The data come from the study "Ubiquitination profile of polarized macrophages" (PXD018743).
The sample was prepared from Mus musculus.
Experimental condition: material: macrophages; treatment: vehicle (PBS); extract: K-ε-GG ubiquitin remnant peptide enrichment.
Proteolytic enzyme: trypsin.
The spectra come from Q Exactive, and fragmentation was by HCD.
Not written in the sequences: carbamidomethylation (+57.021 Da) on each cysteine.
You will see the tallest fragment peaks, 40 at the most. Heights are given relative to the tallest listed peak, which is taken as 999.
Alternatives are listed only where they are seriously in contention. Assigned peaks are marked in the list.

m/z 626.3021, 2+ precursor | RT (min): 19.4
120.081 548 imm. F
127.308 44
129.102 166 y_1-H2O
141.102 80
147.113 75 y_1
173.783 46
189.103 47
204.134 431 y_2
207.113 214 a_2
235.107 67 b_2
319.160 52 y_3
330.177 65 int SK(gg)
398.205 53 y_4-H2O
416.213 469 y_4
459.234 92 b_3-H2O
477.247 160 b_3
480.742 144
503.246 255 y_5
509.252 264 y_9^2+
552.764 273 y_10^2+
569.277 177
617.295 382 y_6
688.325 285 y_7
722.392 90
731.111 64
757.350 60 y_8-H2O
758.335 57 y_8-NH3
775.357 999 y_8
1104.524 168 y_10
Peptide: FSK(gg)SANSPDGK
Certainty: high
Next best: none
Mods: a diglycine remnant of ubiquitin on K3; Calculated mass: 1250.5891 Da; Mass error: +0.4 ppm; Intensity explained: 88%; Bonds covered: 10 of 10; Protein match: Elongation factor 2 (Eef2, P58252); Position in protein: 273-283; Taxon: Mus musculus; Neutral mass: 1250.590 Da; Order not shown by the fragments: none